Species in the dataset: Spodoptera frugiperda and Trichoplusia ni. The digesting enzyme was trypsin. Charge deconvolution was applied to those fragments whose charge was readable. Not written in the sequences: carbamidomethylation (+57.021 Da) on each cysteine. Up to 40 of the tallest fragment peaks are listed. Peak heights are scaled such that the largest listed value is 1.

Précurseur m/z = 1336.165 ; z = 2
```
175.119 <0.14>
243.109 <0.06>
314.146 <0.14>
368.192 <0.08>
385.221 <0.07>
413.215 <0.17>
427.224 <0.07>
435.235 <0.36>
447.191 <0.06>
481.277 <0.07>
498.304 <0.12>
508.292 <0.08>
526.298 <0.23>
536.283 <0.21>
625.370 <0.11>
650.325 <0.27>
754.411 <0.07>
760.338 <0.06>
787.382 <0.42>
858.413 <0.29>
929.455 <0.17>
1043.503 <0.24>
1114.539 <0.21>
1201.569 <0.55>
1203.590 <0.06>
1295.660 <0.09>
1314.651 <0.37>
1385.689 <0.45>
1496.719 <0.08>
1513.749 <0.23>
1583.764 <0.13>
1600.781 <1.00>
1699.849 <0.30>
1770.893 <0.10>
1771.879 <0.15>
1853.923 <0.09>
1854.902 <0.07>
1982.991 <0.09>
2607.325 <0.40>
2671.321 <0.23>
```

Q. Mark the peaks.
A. 1600.781 = y15+ | 1201.569 = y11+ | 1385.689 = y13+ | 787.382 = y6+ | 1314.651 = y12+ | 435.235 = y3+ | 1699.849 = y16+ | 858.413 = y7+ | 650.325 = y5+ | 1043.503 = y9+ | 526.298 = b7+ | 1513.749 = y14+ | 2671.321 = prec+ | 1114.539 = y10+ | 536.283 = y4+ | 929.455 = y8+ | 175.119 = y1+ | 1583.764 = y15-NH3+ | 498.304 = a7+ | 625.370 = b8+ | 1770.893 = y17+ | 1853.923 = y18-CH4SO+ | 1496.719 = y14-NH3+ | 508.292 = b7-H2O+ | 754.411 = b9+ | 243.109 = internal-AGGG | 447.191 = internal-AVEM(+15.99)

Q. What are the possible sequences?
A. LVAGGGAVEM(+15.99)AVSQALSANAAHNTPYR
Match probability: 99%

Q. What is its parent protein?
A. T-complex protein 1 subunit gamma (LOC118274007, A0A2H1VVJ7, Spodoptera frugiperda), residues 408 to 434.

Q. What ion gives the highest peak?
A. For m/z 1600.781, the assignment is y15+: the last 15 residues (SQALSANAAHNTPYR), charge 1+.